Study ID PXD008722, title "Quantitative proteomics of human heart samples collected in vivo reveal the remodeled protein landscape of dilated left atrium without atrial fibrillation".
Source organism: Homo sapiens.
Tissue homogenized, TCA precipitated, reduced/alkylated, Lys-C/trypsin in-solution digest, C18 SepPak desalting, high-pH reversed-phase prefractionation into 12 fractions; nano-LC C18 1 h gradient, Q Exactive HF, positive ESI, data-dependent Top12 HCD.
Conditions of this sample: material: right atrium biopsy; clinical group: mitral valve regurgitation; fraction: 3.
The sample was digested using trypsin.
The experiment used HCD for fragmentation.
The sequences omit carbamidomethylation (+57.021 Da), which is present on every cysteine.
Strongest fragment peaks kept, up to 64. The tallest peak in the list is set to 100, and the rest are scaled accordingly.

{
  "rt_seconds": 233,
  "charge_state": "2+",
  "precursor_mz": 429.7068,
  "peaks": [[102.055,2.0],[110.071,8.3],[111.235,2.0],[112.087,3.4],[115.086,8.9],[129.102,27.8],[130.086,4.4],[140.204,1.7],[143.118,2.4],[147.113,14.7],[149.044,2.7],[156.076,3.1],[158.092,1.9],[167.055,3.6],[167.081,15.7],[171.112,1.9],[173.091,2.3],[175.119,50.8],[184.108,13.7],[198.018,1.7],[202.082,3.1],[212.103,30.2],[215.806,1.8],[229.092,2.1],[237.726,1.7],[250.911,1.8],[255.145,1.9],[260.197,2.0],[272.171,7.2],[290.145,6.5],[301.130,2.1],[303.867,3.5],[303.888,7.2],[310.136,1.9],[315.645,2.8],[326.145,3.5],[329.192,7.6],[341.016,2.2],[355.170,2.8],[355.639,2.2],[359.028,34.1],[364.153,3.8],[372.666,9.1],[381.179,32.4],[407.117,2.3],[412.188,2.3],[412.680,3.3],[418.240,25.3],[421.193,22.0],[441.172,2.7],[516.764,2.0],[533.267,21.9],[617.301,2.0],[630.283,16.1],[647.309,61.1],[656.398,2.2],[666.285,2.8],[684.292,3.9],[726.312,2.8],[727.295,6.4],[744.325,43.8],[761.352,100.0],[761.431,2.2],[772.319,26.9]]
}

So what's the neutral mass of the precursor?
Subtract 1.00728 from the m/z and multiply the result by 2: 857.399 Da.

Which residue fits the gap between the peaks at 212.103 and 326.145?
The step is 114.042; asparagine (N) has residue mass 114.043 and matches it.

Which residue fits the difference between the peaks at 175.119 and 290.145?
The residue matching the gap of 115.026 is aspartate (D), residue mass 115.027.

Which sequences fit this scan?
  PNNDKDR: 99%

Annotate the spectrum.
y6: 761.352
y5: 647.309
y1: 175.119
y6-NH3: 744.325
y6^2+: 381.179
b2: 212.103
y3: 418.240
parent-NH3^2+: 421.193
y4: 533.267
y5-NH3: 630.283
a2: 184.108
y6-NH3^2+: 372.666
y2: 290.145
b6: 684.292
b3: 326.145
Imm-R-NH3: 112.087
b6-H2O: 666.285
y5-NH3^2+: 315.645
b4: 441.172
internal-NN: 229.092
y1-NH3: 158.092

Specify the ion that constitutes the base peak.
m/z 761.352 is identified as y6, representing the last 6 residues (NNDKDR), charge 1+.

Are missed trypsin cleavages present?
Cleavage did not occur after K5; the total is 1.

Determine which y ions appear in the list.
y1, y2, y3, y4, y5 and y6.

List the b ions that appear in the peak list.
b2, b3, b4 and b6.